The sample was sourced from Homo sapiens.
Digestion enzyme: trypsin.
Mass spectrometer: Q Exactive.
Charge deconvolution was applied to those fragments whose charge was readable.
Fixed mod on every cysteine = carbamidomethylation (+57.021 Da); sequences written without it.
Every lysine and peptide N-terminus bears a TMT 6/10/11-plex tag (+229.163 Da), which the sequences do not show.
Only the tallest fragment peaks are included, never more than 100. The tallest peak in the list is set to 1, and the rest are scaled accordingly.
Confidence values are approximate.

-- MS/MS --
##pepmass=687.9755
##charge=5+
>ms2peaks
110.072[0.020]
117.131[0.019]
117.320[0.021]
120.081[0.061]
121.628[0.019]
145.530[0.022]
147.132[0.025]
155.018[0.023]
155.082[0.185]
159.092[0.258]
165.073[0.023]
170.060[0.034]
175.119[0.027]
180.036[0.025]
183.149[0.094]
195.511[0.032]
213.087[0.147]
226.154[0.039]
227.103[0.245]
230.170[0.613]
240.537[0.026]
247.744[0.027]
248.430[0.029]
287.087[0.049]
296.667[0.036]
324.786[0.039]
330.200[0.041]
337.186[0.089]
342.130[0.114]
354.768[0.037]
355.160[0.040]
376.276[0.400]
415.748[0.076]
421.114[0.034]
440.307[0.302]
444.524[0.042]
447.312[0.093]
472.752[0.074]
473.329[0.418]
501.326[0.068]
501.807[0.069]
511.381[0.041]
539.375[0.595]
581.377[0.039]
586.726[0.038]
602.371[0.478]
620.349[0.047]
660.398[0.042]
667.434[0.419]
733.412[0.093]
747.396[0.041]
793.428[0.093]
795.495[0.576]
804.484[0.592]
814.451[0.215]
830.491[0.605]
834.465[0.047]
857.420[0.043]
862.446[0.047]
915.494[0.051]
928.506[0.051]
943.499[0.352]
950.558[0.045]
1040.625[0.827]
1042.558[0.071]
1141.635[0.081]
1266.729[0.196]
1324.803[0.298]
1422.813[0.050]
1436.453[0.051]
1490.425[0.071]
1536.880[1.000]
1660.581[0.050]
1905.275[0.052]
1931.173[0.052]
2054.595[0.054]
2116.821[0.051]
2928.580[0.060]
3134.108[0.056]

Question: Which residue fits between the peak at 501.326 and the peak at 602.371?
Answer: Difference 101.045, in line with threonine (T) (residue mass 101.048).

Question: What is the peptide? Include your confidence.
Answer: TLGTPDEVVWPGVTSMPDYKPSFPK
Confidence: confident

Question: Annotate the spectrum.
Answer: {"imm. F": 120.081, "imm. W": 159.092, "intact tag": 230.170, "int(PDE)": 342.130, "y(1)": 376.276, "y(2)": 473.329, "b(3)": 501.326, "y(6)²⁺": 581.377, "b(4)": 602.371, "int(PDYK)": 733.412, "y(5)": 804.484, "b(6)": 814.451, "y(10)²⁺": 834.465, "a(7)": 915.494, "y(12)²⁺": 928.506, "b(7)": 943.499, "b(8)": 1042.558, "b(9)": 1141.635, "y(7)": 1324.803, "y(8)-NH3": 1422.813, "y(9)": 1536.880}